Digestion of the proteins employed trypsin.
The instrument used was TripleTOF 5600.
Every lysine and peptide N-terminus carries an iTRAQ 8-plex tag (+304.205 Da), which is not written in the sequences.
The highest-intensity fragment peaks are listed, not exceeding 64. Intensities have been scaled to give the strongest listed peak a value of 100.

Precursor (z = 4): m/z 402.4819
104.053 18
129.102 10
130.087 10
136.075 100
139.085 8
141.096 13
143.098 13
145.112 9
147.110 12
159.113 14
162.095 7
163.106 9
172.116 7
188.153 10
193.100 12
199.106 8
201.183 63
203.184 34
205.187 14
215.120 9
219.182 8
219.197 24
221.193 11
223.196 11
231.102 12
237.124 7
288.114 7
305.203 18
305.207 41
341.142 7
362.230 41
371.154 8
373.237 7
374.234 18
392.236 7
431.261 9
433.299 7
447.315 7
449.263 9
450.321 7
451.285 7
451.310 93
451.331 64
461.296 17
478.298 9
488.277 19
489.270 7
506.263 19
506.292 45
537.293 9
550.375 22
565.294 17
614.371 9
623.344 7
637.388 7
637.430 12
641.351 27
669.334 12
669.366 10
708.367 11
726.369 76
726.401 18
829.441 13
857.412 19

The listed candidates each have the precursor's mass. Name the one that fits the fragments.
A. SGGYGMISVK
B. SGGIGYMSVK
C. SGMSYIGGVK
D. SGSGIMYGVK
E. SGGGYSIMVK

Selected: A, SGGYGMISVK. For the b and y ions, the match counts are 9 for A, 6 for B, 4 for C, 4 for D and 6 for E.

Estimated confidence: near certain
Interpreted peaks:
* 451.310 = y1
* 550.375 = y2
* 637.430 = y3
* 392.236 = b1
* 449.263 = b2
* 506.292 = b3
* 669.366 = b4
* 726.369 = b5
* 857.412 = b6
* 433.299 = y1-18
* 431.261 = b2-18
* 488.277 = b3-18
* 708.367 = b5-18
* 478.298 = a3
* 641.351 = a4
* 104.053 = imm(M)
* 136.075 = imm(Y)
* 305.207 = cleaved tag